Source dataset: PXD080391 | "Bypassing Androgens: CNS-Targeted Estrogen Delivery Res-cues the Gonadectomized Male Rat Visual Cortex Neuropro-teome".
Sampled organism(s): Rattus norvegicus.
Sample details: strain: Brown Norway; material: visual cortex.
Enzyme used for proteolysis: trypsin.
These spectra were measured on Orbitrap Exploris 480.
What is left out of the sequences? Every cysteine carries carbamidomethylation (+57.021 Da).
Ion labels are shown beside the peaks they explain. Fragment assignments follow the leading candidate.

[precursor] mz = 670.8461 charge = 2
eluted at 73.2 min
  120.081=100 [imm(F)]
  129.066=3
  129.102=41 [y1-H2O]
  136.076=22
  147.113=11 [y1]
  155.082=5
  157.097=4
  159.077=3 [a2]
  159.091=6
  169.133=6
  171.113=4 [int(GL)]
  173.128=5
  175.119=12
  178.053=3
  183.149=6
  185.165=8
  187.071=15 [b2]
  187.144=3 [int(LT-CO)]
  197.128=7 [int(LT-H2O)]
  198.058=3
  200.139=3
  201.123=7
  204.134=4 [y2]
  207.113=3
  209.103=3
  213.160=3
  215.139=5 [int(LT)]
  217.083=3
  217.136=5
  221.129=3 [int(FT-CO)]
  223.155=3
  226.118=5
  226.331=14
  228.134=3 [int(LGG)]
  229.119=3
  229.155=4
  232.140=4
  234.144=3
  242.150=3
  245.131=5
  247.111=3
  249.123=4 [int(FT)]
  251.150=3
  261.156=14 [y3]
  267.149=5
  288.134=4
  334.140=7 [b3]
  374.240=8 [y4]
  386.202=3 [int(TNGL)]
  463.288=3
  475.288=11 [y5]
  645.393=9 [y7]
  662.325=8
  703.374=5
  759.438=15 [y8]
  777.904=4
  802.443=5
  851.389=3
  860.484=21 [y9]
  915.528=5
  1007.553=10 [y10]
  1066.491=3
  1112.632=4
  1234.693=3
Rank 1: EGFFTNGLTLGGK
Confidence in the match: 99%
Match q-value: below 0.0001
Source protein: Profilin-2 (Pfn2, Q9EPC6)
Protein positions: 57-69
Precursor neutral mass: 1339.678 Da